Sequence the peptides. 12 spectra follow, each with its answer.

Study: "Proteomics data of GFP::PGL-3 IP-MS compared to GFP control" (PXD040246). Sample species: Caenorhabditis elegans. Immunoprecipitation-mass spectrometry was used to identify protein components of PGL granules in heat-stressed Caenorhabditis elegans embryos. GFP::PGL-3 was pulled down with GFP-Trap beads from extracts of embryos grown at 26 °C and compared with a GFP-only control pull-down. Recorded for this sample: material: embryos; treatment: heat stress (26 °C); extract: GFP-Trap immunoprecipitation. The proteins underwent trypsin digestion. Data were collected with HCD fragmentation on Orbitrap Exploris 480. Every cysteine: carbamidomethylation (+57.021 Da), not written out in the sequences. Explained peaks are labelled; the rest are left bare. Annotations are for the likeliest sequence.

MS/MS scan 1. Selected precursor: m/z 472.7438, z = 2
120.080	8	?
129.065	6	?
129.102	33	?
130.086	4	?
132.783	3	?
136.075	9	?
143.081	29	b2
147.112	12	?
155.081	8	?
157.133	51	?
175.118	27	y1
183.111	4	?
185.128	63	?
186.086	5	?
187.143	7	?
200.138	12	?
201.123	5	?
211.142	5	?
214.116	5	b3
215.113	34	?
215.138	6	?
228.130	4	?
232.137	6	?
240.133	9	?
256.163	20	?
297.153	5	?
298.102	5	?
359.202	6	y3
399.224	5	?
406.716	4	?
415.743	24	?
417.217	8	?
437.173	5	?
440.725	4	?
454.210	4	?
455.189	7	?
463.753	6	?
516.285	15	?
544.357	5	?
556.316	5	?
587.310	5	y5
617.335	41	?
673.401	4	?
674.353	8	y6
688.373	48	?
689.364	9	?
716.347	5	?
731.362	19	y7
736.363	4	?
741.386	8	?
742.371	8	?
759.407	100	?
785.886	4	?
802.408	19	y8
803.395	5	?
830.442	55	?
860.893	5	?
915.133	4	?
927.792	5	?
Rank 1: AAAGSIDSPR
How sure: fairly confident

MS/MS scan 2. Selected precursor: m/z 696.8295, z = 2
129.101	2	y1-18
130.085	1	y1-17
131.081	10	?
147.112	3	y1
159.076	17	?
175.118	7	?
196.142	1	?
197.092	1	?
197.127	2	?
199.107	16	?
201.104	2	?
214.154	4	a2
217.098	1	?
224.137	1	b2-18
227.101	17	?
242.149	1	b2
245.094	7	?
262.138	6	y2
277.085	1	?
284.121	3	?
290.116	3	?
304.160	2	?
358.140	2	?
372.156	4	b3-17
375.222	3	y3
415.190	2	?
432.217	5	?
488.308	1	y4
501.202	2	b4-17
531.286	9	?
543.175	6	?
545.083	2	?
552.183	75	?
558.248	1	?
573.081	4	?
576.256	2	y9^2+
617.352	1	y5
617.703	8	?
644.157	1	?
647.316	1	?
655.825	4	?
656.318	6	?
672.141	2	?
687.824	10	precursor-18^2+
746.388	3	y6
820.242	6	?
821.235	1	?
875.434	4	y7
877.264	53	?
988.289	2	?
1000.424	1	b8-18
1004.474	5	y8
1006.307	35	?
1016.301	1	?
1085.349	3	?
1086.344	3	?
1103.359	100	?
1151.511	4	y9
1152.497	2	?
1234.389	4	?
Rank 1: QLM[Oxidation]EEEELLDK
How sure: fairly confident

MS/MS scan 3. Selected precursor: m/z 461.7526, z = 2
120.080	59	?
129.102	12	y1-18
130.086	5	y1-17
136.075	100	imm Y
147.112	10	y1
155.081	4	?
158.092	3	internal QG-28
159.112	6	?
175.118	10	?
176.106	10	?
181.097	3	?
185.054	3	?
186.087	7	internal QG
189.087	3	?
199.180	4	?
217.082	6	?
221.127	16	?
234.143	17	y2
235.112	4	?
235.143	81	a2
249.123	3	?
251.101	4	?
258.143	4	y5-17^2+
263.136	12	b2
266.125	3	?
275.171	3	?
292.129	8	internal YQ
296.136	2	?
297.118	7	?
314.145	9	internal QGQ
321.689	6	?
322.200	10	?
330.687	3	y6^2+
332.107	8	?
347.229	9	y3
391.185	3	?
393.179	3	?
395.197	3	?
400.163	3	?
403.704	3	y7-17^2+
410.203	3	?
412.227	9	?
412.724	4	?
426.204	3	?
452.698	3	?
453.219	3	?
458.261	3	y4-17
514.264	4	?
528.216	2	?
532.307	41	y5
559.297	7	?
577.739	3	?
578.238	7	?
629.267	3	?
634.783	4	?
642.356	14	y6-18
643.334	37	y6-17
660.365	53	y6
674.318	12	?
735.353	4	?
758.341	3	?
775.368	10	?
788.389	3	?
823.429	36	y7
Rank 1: VYQGQLSK
How sure: confident

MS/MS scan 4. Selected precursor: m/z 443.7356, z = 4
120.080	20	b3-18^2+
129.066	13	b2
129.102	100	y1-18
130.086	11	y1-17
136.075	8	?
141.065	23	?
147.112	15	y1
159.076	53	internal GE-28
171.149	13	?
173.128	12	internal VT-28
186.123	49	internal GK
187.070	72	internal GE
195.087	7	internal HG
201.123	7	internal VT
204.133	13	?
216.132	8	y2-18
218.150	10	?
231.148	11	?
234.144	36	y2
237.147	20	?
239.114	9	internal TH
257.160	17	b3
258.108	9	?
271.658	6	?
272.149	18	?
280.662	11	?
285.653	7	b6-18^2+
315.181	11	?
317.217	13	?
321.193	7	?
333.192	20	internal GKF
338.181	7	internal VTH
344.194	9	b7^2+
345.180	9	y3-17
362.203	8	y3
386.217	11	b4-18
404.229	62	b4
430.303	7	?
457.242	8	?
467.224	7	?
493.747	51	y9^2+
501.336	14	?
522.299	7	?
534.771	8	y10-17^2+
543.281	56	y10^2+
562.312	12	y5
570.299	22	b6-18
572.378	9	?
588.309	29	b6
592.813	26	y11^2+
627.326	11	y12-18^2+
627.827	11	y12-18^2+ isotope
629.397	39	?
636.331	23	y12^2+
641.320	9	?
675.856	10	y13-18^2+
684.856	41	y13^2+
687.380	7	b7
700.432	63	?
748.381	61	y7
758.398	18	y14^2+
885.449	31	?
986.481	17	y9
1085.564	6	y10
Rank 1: AGKFPSVVTHGESLQSK
How sure: fairly confident

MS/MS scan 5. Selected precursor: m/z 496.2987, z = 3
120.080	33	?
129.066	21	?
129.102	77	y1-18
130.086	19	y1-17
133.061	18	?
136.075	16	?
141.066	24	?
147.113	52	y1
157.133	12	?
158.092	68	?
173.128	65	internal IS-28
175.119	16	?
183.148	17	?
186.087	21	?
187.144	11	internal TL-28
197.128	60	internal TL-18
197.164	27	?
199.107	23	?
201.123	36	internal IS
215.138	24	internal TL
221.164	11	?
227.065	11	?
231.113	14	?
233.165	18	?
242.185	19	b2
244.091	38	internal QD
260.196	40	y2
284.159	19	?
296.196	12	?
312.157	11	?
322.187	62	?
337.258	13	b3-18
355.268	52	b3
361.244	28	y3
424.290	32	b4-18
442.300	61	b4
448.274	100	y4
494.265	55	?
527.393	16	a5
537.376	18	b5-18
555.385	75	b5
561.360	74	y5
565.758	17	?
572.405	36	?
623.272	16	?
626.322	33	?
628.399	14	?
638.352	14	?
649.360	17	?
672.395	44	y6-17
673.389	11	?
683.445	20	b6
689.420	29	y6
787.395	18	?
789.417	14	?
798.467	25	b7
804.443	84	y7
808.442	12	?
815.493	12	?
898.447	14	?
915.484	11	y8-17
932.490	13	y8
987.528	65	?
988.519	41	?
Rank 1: KLISLQDQLSTLK
How sure: confident

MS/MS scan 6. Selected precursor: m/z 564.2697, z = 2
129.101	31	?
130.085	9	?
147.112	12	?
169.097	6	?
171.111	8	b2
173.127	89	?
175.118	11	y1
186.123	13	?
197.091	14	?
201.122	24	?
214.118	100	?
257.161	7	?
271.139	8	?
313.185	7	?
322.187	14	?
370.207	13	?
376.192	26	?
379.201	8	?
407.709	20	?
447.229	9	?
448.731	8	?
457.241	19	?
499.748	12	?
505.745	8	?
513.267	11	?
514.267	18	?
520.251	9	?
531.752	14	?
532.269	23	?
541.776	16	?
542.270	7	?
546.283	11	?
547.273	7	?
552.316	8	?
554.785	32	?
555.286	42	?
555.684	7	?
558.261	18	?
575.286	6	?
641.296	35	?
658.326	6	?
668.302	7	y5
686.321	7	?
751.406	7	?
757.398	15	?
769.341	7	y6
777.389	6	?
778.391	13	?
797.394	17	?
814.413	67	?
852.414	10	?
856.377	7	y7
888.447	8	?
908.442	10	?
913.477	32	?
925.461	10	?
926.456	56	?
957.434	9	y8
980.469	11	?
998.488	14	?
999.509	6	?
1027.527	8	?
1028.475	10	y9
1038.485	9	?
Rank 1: VATSTYSENR
How sure: fairly confident

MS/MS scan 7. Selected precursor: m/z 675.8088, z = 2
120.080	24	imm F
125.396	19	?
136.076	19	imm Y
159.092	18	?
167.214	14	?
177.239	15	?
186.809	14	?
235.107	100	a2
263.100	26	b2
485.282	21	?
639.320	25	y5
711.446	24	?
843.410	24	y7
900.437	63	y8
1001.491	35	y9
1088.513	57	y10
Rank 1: DFSTGGFGMIYR
How sure: fairly confident

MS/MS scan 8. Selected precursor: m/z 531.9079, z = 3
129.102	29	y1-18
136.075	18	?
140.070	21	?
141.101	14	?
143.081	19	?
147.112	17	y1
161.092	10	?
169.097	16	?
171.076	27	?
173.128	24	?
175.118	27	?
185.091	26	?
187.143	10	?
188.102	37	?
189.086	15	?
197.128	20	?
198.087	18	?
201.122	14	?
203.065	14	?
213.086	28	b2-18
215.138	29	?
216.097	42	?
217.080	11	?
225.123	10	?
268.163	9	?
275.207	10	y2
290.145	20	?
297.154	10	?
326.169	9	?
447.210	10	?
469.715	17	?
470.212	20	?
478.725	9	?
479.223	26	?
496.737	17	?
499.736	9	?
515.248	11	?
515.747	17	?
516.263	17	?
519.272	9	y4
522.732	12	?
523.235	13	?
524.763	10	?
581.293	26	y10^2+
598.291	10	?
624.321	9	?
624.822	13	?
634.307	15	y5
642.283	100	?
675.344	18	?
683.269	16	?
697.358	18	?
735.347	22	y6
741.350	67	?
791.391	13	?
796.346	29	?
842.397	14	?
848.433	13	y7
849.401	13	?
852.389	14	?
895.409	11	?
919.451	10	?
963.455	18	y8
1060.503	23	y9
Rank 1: ETSDTPDLTDDEKK
How sure: fairly confident

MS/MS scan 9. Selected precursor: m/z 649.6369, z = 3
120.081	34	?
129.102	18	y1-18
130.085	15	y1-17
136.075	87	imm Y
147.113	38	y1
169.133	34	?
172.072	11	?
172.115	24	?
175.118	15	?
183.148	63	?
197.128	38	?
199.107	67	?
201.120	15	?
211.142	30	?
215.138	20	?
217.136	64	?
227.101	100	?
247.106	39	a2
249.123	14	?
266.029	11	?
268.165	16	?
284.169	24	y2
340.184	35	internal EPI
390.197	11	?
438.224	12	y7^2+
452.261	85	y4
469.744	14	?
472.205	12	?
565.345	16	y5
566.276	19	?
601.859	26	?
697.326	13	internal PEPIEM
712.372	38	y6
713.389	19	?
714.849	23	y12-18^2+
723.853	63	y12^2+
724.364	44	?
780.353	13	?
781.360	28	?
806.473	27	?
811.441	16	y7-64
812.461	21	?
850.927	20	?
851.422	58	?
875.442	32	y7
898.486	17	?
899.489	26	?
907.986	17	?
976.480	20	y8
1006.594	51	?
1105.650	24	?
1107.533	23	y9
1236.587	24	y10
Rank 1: [Gln->pyro-Glu]-QYPEPIEMTYM[Oxidation]LPAHK
How sure: confident

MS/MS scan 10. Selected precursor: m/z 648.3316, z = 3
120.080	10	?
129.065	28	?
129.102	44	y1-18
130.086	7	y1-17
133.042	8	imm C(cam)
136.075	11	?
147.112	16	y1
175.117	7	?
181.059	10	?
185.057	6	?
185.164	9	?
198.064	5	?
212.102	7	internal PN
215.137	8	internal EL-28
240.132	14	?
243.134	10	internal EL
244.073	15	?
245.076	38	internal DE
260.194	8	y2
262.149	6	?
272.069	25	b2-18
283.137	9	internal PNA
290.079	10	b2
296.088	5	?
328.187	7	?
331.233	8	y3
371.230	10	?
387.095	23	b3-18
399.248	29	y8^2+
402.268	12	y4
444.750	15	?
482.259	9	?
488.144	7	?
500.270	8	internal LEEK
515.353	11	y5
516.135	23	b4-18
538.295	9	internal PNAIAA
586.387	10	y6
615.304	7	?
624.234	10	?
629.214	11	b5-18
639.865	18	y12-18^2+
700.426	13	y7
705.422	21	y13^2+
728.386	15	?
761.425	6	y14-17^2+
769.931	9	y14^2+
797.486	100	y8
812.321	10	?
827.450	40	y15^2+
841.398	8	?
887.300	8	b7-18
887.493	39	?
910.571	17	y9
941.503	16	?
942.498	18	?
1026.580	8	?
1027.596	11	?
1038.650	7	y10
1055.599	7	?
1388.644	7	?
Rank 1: ECDELEEKLPNAIAALK
How sure: confident

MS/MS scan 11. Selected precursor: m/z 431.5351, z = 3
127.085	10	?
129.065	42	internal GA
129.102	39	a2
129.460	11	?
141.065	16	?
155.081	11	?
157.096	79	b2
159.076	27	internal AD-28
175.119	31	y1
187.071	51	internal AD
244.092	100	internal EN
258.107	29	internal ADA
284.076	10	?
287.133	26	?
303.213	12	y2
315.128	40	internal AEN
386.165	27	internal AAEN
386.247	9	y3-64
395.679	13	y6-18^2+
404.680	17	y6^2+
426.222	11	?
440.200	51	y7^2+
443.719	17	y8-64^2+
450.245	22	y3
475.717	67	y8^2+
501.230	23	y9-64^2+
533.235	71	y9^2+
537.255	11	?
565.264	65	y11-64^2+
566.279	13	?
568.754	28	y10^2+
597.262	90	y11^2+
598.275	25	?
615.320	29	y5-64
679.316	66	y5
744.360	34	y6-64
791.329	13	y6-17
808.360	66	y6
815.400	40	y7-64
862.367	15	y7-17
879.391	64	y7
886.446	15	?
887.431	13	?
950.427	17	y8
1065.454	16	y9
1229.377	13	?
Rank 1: VGADAAENDM[Oxidation]KR
How sure: confident

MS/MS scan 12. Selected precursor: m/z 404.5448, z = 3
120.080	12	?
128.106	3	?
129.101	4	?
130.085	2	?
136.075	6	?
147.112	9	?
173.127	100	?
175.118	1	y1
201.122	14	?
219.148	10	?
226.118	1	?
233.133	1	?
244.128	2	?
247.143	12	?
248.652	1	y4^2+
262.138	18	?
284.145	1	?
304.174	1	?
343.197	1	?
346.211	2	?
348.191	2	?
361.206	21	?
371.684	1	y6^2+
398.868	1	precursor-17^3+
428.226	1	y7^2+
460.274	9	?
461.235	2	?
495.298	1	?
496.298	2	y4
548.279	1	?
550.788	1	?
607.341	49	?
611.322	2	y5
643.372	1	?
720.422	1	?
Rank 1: QDILMDHALR
How sure: fairly confident